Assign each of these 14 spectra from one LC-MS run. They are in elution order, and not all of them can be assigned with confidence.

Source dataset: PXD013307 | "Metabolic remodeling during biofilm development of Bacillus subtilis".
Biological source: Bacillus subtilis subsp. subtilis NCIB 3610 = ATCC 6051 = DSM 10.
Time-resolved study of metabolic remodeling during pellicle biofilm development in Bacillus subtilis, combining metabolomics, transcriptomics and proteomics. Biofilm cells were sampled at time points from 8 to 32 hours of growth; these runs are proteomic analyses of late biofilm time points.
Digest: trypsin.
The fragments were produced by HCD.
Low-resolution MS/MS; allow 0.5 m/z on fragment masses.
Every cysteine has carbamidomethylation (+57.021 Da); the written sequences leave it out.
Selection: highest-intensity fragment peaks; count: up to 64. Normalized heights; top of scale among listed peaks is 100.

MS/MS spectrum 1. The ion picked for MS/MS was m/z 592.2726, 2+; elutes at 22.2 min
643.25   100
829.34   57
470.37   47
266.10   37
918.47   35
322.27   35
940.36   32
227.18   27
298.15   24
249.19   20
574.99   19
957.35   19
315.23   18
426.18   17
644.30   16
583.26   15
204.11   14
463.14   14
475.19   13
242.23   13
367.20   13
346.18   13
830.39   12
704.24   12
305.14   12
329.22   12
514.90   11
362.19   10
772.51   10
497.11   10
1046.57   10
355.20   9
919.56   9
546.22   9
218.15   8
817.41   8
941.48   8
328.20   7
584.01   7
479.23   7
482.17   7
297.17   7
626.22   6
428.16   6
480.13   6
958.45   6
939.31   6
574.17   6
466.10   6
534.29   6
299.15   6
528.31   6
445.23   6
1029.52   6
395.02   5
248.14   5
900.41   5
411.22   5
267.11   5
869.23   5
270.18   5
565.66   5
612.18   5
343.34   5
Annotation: none made
ID: unassigned
Measured neutral mass: 1182.531 Da

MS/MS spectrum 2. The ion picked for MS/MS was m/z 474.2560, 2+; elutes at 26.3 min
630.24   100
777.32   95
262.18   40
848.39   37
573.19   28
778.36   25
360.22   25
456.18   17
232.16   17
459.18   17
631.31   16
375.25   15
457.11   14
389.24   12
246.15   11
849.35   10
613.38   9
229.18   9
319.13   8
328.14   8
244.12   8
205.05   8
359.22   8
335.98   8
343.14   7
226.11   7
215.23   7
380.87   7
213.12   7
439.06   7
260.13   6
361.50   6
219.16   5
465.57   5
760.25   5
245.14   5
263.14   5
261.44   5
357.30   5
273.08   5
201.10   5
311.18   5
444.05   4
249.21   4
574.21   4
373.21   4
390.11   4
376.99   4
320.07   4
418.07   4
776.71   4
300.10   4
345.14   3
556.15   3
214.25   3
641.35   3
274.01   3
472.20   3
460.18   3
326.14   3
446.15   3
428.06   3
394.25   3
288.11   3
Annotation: y2+ = 246.15 | b3-H2O+ = 300.10 | y3-NH3+ = 343.14 | y3+ = 360.22 | b4+ = 375.25 | y7++ = 389.24 | y4+ = 459.18 | y4+ 13C = 460.18 | b5-NH3+ = 472.20 | y5+ = 573.19 | y5+ 13C = 574.21 | y6+ = 630.24 | y6+ 13C = 631.31 | y7+ = 777.32 | y7+ 13C = 778.36 | y8+ = 848.39 | y8+ 13C = 849.35
ID: VAFGNVNAR
Match probability: 99%
Not ruled out: none
PTMs: none
Molecular formula: C41H66N14O12
Theoretical neutral mass: 946.4985 Da
Measured neutral mass: 946.497 Da
Order taken from the database: A8-R9

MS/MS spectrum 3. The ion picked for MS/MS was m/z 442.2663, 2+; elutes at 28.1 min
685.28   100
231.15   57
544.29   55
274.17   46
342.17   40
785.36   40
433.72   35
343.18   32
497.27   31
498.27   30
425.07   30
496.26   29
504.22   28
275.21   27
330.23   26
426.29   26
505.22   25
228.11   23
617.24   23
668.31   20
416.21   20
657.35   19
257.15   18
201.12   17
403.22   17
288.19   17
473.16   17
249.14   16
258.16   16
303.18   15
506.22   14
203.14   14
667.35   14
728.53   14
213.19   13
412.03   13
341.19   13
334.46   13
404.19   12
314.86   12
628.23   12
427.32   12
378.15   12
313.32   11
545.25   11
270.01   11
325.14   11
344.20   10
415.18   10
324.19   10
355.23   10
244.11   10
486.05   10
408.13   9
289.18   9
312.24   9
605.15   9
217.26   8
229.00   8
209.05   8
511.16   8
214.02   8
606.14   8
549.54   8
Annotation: none made
ID: no peptide assigned
Measured neutral mass: 882.518 Da

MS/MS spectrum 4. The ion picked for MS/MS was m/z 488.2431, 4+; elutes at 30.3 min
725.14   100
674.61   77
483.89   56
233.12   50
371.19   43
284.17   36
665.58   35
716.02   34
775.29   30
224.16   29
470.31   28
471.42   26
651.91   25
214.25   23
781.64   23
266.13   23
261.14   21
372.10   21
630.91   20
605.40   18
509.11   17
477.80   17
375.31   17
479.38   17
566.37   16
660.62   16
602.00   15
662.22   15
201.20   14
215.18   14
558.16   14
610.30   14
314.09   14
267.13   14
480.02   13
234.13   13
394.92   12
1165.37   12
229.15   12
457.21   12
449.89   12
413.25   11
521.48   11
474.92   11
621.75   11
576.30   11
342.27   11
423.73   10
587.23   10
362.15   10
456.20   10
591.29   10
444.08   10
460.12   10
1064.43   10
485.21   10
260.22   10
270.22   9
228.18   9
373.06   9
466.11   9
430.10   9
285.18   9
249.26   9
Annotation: a2+ = 214.25 | b2-H2O+ = 224.16 | y2-H2O+ = 266.13 | y2+ = 284.17 | b3-H2O+ = 371.19 | y3+ = 413.25 | b4-NH3+ = 485.21 | y7++ = 509.11 | y12+++ = 521.48 | y8++ = 566.37 | y4+ = 576.30 | y9++ = 630.91 | y10++ = 674.61 | y11-H2O++ = 716.02 | y11++ = 725.14 | y12++ = 781.64
ID: QIFLTSEDRHFYEHK
Match probability: 99%
Not ruled out: none
PTMs: none
Molecular formula: C89H128N24O26
Theoretical neutral mass: 1948.9432 Da
Measured neutral mass: 1948.943 Da
Order taken from the database: Q1-F3, R9-F11, H14-K15

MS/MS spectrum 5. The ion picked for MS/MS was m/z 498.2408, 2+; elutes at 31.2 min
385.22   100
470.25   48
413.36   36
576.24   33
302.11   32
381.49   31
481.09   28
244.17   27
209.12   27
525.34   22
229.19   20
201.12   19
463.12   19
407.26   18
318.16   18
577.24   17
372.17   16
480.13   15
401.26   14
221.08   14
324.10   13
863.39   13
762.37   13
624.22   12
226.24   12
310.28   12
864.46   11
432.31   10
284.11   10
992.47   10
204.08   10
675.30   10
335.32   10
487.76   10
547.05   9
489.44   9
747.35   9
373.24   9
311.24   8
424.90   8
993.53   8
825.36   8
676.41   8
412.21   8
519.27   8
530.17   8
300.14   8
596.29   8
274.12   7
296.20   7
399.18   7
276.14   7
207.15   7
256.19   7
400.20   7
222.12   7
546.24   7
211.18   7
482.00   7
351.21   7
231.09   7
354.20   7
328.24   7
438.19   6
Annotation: y2+ = 204.08 | a2+ = 207.15 | y3+ = 351.21 | b3-H2O+ = 354.20 | b3+ = 372.17 | y6++ = 381.49 | y7++ = 424.90 | y4+ = 438.19 | p-H2O++ = 489.44 | a4+ = 530.17 | y5+ = 624.22
ID: FSHWSFGK
Match probability: 90%
Not ruled out: none
PTMs: none
Molecular formula: C49H62N12O11
Theoretical neutral mass: 994.4661 Da
Measured neutral mass: 994.467 Da
Order taken from the database: G7-K8

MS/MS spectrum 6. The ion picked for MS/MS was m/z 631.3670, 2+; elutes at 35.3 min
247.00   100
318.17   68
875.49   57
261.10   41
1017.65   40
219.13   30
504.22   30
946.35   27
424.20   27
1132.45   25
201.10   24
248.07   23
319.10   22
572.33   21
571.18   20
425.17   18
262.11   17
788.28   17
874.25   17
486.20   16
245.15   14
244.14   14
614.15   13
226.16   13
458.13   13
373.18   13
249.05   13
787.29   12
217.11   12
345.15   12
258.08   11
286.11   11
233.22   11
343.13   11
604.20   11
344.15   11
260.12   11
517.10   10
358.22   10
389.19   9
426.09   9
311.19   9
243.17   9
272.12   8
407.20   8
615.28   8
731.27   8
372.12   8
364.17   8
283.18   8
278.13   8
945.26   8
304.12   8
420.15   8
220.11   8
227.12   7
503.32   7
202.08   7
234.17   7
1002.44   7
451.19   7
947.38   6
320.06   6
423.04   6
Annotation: none made
ID: no peptide assigned
Measured neutral mass: 1260.719 Da

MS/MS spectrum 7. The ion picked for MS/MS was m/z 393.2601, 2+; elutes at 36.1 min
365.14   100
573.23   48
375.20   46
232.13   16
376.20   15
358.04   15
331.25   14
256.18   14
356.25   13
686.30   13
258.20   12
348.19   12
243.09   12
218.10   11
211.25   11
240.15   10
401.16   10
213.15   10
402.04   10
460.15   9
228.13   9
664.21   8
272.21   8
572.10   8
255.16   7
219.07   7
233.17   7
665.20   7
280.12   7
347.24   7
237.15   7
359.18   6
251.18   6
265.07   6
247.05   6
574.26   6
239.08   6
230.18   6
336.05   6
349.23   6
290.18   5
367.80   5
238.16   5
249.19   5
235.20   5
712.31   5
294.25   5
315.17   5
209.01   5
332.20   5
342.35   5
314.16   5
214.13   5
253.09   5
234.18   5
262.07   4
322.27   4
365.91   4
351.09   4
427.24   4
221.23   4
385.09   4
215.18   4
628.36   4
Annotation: b2+ = 213.15 | y2+ = 218.10 | y3-NH3+ = 314.16 | y3+ = 331.25 | y4+ = 460.15 | y5+ = 573.23 | y5+ 13C = 574.26 | y6+ = 686.30
ID: VILEIAK
Match probability: 80%
Not ruled out: none of these (20%)
Measured neutral mass: 784.506 Da

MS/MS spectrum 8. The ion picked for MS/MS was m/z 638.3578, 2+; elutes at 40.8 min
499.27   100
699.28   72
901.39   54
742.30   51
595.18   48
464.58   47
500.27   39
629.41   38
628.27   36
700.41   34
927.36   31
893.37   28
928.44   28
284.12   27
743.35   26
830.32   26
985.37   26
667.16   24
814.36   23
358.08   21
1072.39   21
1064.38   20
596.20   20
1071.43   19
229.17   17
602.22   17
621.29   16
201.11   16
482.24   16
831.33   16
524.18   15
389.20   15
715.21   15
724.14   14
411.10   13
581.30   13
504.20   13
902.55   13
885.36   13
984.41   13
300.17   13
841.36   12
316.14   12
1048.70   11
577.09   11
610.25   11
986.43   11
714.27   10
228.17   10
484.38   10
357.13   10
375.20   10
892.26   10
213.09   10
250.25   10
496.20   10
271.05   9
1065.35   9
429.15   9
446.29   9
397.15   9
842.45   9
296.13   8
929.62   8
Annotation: b3+ = 228.17 | y5+ = 446.29 | y7+ = 602.22 | p-H2O++ = 629.41 | y8+ = 715.21 | b9+ = 830.32 | b9+ 13C = 831.33 | y10+ = 885.36 | y11+ = 1048.70 | b12+ = 1072.39
ID: GAVYGLLGVNGAGK
Match probability: 55%
Not ruled out: none of these (45%)
Measured neutral mass: 1274.701 Da

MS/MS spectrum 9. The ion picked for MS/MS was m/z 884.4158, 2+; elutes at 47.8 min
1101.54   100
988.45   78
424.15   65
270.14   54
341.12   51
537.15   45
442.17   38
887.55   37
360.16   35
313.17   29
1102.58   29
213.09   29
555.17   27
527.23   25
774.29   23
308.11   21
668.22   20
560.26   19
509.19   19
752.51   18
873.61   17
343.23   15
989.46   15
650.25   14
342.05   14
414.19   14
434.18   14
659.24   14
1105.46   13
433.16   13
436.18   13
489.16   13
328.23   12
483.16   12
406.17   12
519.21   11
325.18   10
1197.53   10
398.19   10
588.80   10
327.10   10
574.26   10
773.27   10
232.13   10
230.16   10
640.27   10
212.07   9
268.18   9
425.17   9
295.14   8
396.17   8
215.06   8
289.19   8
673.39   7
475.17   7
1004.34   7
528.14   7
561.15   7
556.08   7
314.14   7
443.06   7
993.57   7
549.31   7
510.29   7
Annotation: none made
ID: no confident match
Measured neutral mass: 1766.817 Da

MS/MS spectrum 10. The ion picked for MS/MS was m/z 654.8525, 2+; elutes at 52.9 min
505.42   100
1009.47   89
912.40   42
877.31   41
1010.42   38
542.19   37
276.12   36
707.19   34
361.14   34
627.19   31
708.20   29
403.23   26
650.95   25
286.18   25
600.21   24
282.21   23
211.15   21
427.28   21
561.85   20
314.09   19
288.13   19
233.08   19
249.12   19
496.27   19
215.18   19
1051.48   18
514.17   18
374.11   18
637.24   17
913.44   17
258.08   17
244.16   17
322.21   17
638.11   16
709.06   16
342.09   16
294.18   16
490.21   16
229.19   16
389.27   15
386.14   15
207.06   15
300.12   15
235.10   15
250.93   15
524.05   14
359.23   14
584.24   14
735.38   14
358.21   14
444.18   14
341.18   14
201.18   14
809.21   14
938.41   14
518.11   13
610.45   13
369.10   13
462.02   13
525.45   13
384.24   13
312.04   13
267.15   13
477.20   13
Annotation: b3-H2O+ = 282.21 | b3+ = 300.12 | y3-NH3+ = 386.14 | y3+ = 403.23 | y9++ = 505.42 | y10++ = 561.85 | y8+ = 912.40 | y8+ 13C = 913.44 | y9+ = 1009.47 | y9+ 13C = 1010.42
ID: VSIPGFGTFEVR
Match probability: 80%
Not ruled out: none of these (20%)
Measured neutral mass: 1307.690 Da

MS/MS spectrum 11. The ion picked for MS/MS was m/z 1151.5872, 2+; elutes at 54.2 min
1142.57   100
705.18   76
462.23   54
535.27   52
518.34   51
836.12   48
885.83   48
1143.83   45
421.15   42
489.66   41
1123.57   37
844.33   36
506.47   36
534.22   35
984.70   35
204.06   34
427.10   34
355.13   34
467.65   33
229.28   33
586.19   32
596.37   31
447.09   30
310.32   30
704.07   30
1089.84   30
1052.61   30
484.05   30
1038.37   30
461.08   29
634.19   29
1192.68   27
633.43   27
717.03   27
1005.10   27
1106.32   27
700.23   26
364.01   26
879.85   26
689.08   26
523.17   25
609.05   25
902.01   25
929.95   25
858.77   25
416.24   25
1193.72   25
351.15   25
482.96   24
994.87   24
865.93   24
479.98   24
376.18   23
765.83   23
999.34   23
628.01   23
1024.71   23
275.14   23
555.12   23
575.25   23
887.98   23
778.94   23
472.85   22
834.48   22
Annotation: none made
ID: unassigned
Measured neutral mass: 2301.160 Da

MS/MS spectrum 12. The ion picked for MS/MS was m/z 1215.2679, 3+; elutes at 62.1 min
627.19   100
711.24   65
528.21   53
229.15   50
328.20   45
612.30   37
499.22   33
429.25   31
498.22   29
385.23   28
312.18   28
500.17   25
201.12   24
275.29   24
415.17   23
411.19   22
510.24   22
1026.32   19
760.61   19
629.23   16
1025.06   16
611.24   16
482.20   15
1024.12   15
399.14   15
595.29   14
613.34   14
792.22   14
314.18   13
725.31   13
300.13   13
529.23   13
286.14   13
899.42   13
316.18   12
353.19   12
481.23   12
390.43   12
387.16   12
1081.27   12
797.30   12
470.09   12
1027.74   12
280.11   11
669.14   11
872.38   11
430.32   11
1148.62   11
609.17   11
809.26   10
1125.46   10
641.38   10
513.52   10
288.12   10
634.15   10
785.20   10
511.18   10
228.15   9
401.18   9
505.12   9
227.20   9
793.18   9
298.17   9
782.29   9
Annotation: none made
ID: not identified
Measured neutral mass: 3642.782 Da

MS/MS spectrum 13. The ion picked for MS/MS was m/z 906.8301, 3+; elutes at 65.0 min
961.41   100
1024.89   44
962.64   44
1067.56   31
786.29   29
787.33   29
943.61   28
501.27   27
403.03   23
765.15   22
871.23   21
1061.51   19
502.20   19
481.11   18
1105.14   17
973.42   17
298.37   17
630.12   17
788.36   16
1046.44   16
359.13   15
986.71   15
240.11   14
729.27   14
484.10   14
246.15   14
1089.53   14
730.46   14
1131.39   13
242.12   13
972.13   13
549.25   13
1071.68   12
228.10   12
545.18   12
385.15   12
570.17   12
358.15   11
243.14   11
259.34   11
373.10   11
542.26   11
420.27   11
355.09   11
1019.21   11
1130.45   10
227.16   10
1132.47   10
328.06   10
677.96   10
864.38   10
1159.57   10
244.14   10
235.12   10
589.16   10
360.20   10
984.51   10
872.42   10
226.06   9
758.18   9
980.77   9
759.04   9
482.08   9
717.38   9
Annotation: none made
ID: no reliable match
Measured neutral mass: 2717.468 Da

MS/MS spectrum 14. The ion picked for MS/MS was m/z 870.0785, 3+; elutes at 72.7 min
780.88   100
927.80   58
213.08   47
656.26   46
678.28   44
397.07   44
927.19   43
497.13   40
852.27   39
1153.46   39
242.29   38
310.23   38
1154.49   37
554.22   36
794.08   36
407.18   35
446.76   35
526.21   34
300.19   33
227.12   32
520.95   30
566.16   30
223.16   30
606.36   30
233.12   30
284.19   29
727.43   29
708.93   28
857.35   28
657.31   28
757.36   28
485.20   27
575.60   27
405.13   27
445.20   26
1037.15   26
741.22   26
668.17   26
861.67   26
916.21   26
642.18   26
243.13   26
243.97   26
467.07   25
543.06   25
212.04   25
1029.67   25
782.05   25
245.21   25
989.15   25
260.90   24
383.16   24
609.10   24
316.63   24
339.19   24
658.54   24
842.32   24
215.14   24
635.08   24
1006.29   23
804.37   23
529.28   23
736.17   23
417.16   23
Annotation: none made
ID: no reliable match
Measured neutral mass: 2607.214 Da